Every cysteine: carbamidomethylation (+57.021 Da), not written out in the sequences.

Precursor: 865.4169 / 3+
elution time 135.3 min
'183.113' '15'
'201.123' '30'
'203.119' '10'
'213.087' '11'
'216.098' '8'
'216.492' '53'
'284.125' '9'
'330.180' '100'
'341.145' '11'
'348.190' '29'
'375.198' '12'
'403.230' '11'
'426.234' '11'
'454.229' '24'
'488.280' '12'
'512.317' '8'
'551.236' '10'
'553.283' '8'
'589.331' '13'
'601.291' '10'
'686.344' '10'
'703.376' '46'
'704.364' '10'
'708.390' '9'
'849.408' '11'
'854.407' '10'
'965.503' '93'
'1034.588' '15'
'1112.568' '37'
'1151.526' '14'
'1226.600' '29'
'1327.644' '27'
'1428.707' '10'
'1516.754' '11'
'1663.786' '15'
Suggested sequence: VTFMPDAGIFSTTNFVYNTIAER (90%)
Modified residues: none; Calculated mass: 2593.2523 Da; Measured neutral mass: 2593.229 Da; Order not shown by the fragments: V1-T2, M4-S11, V16-Y17, A21-R23
Fragment assignments:
- 375.20: y3
- 488.28: y4
- 589.33: y5
- 703.38: y6
- 965.50: y8
- 1112.57: y9
- 1226.60: y10
- 1327.64: y11
- 1428.71: y12
- 201.12: b2
- 348.19: b3
- 686.34: y6-NH3
- 849.41: y7-NH3
- 183.11: b2-H2O
- 330.18: b3-H2O
- 213.09: PD internal
- 216.10: TN internal
- 284.13: PDA internal
- 341.15: PDAG internal
- 454.23: PDAGI internal

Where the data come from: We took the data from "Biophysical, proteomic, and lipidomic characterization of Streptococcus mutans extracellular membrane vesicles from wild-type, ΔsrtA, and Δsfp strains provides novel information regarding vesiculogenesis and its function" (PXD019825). Species of origin: Streptococcus mutans serotype C. The sample: material: cytoplasmic membrane; medium: Terleckyj defined medium; genotype: srtA deletion. Enzyme used for proteolysis: trypsin. Tandem mass spectra were obtained on Q Exactive HF.